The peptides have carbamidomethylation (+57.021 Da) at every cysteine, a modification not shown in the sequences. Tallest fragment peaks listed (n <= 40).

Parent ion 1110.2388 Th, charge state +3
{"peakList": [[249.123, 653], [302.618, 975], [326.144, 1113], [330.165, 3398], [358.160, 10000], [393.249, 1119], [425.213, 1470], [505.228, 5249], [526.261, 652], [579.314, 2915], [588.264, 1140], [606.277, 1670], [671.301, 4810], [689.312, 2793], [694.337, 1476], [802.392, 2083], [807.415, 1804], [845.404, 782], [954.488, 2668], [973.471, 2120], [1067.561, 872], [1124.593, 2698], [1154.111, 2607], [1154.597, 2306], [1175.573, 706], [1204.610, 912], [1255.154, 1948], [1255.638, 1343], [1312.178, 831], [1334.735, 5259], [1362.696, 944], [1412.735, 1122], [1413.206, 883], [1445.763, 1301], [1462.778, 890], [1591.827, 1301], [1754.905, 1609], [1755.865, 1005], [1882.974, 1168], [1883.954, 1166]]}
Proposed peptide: (ac)-SDLFTTITTPNNVKYEQPLGLFIDGEFVK [99%]
Molecular formula: C154H234N34O48
Calculated mass: 3327.6915 Da
Precursor error: +0.9 ppm
Matched intensity: 77%
Protein match: Aldehyde dehydrogenase (ASPBRDRAFT_194438, A0A1L9UPC5)
Location: 2-30
Organism: Aspergillus brasiliensis
Residues whose order the peaks leave open: S1-L3, T6-I7, P10-V13, P18-L19, G25-E26, F27-K29
Explained peaks: 249.123 = int FT; 326.144 = int PNN; 330.165 = a3; 358.160 = b3; 393.249 = y3; 425.213 = int PNNV; 505.228 = b4; 579.314 = y5; 588.264 = b5-H2O; 606.277 = b5; 689.312 = b6-H2O; 694.337 = y6; 802.392 = b7-H2O; 807.415 = y7; 954.488 = y8; 1067.561 = y9; 1124.593 = y10; 1154.111 = y20^2; 1204.610 = y21^2; 1255.154 = y22^2; 1334.735 = y12; 1412.735 = y25^2; 1445.763 = y13-NH3; 1462.778 = y13; 1591.827 = y14; 1754.905 = y15; 1882.974 = y16

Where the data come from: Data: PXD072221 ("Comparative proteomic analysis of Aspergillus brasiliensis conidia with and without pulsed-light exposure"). Origin (species): Aspergillus brasiliensis CBS 101740. Recorded for this sample: strain: CBS 101740; material: conidia; treatment: untreated control; dose: 0 J/cm2. Proteolytic enzyme: trypsin. These spectra were measured on Q Exactive HF.